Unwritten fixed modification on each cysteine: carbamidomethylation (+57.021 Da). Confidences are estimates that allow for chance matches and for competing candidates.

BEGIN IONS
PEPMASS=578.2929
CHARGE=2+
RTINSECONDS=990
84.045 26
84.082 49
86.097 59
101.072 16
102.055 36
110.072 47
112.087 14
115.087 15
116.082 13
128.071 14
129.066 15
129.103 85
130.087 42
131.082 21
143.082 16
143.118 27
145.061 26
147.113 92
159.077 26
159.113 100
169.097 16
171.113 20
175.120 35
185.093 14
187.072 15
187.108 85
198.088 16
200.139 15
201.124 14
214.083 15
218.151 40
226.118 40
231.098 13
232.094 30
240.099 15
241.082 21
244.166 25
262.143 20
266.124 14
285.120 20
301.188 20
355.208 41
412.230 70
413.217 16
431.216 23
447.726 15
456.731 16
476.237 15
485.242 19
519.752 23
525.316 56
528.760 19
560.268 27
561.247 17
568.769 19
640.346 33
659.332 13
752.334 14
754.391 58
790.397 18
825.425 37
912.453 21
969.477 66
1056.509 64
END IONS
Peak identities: y1+ +K at 147.11, y2+ +A at 218.15, y3+ +H at 355.21, y4+ +G at 412.23, y5+ +I at 525.32, y6+ +D at 640.35, y7+ +N at 754.39, y8+ +A at 825.43, y8++ at 413.22, y9+ +S at 912.45, y9++ at 456.73, y10+ +G at 969.48, y10++ at 485.24, y11+ +S at 1056.51, y11++ at 528.76, b2+ +VS at 187.11, y1-H2O+ at 129.10, y1-NH3+ at 130.09, y2-H2O+ at 200.14, y2-NH3+ at 201.12, y9-H2O++ at 447.73, y10-H2O++ at 476.24, y11-H2O++ at 519.75, b2-H2O+ at 169.10, b3-H2O+ at 226.12, a2+ at 159.11, internal SA-CO at 131.08, internal IG-CO at 143.12, internal SG at 145.06, internal SA at 159.08, internal IG at 171.11, internal SGS-H2O at 214.08, internal SGS at 232.09, internal GHA at 266.12, K-NH3 immonium at 84.08, L/I immonium at 86.10, H immonium at 110.07
Best hit: VSGSANDIGHAK, 0.99
PTMs: none
Formula: C47H78N16O18
Monoisotopic mass: 1154.5680 Da
Precursor error: +2.8 ppm
Bonds covered: 11 of 11
Protein: Interferon-related developmental regulator N-terminal domain-containing protein (CELE_F58B3.6, Q20965)
Position in protein: 195-206

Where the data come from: The study covers Caenorhabditis elegans and Homo sapiens. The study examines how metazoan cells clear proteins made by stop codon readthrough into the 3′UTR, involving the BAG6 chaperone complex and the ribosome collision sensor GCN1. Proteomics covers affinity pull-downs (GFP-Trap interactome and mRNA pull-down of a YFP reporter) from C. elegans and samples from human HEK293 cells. The peptides result from digestion with trypsin. Fragment spectra were generated by HCD and measured on Q Exactive HF.